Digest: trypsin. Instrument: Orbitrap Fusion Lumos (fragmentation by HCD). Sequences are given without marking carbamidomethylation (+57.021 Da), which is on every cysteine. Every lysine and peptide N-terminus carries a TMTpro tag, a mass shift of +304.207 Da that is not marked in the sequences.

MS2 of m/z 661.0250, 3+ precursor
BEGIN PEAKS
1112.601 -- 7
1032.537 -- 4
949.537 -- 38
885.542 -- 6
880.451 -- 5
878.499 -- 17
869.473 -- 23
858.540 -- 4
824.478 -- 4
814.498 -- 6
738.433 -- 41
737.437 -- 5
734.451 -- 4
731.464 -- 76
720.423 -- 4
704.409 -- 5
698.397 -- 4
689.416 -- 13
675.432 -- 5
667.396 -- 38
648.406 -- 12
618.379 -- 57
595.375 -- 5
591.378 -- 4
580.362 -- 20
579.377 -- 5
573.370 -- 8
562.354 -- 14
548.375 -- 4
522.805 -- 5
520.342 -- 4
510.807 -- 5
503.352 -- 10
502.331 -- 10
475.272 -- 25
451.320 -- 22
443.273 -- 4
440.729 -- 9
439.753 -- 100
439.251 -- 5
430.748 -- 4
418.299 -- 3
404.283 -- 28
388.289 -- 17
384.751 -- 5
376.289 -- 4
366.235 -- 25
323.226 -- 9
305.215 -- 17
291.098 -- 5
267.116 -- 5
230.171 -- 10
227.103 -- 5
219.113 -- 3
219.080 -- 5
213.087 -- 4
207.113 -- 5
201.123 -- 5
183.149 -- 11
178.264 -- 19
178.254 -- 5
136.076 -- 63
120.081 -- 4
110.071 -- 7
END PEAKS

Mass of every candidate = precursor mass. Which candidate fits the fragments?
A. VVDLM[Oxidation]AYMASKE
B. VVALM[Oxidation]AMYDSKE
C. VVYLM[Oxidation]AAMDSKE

Best fit: A
Totals of matched b and y ions: 12 for A, 4 for B and 4 for C.

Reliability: 0.99
Peak assignments: y2 +KE (580.362) | y3 +S (667.396) | y4 +A (738.433) | y5 +M (869.473) | y6 +Y (1032.537) | b1 +V (404.283) | b2 +V (503.352) | b3 +D (618.379) | b4 +L (731.464) | b5 +M[Oxidation] (878.499) | b6 +A (949.537) | b7 +Y (1112.601) | y2-H2O (562.354) | y4-H2O (720.423) | b5-CH4SO (814.498) | b6-CH4SO (885.542) | a1 (376.289) | M[Oxidation]A internal (219.080) | SK-H2O internal (502.331) | SK internal (520.342) | ASK-H2O internal (573.370) | ASK internal (591.378) | imm. Y (136.076) | whole tag (305.215)